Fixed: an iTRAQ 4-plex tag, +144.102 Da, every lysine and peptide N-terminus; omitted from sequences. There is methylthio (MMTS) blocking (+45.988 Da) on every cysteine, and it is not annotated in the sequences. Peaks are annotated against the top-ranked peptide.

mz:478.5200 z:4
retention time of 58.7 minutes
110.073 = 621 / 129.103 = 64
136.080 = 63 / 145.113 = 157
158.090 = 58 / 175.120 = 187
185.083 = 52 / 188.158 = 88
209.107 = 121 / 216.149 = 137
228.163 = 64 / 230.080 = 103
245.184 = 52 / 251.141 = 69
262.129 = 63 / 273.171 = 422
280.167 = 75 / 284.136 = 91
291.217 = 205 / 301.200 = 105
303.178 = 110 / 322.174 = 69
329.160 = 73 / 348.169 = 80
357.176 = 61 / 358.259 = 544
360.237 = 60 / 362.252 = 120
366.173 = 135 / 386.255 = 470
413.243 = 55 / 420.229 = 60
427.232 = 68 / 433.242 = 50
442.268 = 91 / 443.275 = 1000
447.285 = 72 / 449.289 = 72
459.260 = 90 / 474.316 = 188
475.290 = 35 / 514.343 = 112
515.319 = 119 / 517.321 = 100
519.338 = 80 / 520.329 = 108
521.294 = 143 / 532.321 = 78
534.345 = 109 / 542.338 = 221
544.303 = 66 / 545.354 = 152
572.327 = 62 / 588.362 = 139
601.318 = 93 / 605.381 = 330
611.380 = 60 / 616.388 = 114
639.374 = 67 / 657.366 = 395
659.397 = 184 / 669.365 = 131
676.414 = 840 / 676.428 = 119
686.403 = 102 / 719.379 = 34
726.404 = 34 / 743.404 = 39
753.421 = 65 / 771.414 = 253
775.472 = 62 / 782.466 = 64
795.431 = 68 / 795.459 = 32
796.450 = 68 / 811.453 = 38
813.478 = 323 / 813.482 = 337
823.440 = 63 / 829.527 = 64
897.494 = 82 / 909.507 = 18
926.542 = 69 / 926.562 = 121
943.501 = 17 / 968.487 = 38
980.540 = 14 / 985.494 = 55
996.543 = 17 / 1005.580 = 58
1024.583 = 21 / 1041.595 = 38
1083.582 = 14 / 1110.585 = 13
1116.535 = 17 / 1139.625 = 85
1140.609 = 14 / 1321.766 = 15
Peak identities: immonium H = 110.073, y1-NH3 = 158.090, y1 = 175.120, b1 = 216.149, int. DN = 230.080, b2 = 273.171, a3 = 358.259, int. SK = 360.237, b3 = 386.255, b4 = 443.275, y3-NH3 = 517.321, y8²⁺ = 521.294, y3 = 534.345, b5 = 542.338, y4-NH3 = 588.362, y4 = 605.381, b6 = 657.366, y5-NH3 = 659.397, y5 = 676.428, y12-NH3²⁺ = 726.404, b7 = 771.414, y6-H2O = 795.459, y6-NH3 = 796.450, y14-NH3²⁺ = 811.453, y6 = 813.482, y7 = 926.562, b9-NH3 = 968.487, b9 = 985.494, y8-NH3 = 1024.583, y8 = 1041.595
Candidate sequences:
  AGIGVDNVDIHAASKR: confident
Mods: only the fixed ones
Formula: C76[13C]6H139N25[15N]2O25
Precursor error: -3.6 ppm
Explained intensity: 51%
From protein: D-3-phosphoglycerate dehydrogenase (DN052_02495, A0A2W1K4Z2)
Residues: 71-86
Protein's organism: Acidithiobacillus ferrooxidans

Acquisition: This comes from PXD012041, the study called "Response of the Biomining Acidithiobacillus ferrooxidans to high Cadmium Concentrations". The biological source of the sample is Acidithiobacillus ferrooxidans ATCC 53993. The sample: strain: ATCC 53993; material: cells; itraq mix: control (114), adapted to 100 mM CdSO4 (115), 60 min shock in 75 mM CdSO4 (116). enzyme=trypsin. The instrument was TripleTOF 5600.